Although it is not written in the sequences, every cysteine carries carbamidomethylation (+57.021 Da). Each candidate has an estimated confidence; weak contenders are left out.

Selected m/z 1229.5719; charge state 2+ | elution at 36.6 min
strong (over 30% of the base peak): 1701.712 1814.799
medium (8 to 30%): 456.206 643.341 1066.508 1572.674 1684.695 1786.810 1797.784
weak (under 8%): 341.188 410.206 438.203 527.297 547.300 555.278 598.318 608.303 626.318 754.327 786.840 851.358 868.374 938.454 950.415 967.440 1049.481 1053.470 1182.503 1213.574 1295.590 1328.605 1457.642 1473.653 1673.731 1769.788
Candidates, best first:
* NNAGYPHNVVFDEDEIPSGVDVA (prob. 90%)
Modifications: none; Elemental formula: C107H156N28O39; Theoretical neutral mass: 2457.1084 Da; Mass error: +8.5 ppm; Explained intensity: 84%; Bond coverage: 10 of 22; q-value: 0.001; Source protein: Plastocyanin major isoform, chloroplastic (DRT112, P42699); Location: 99-121; Protein's organism: Arabidopsis thaliana; Precursor neutral mass: 2457.129 Da
Labelled peaks: 754.327 b7 | 868.374 b8 | 967.440 b9 | 1066.508 b10 | 1213.574 b11 | 1328.605 b12 | 1457.642 b13 | 1572.674 b14 | 786.840 b14++ | 1701.712 b15 | 851.358 b15++ | 1814.799 b16 | 626.318 y7-H2O | 950.415 b9-NH3 | 1049.481 b10-NH3 | 1684.695 b15-NH3 | 1797.784 b16-NH3 | 1673.731 a15 | 1786.810 a16 | 456.206 internal-PSGVD | 547.300 internal-PHNVV | 555.278 internal-PSGVDV

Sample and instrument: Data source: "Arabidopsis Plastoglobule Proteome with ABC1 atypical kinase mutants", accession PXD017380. Biological source: Arabidopsis thaliana. Sample conditions: strain: Col-0; time: 2.5 weeks growth; medium: soil, 16 hour photoperiod. Enzymatic digestion was performed using trypsin. Measured on Q Exactive.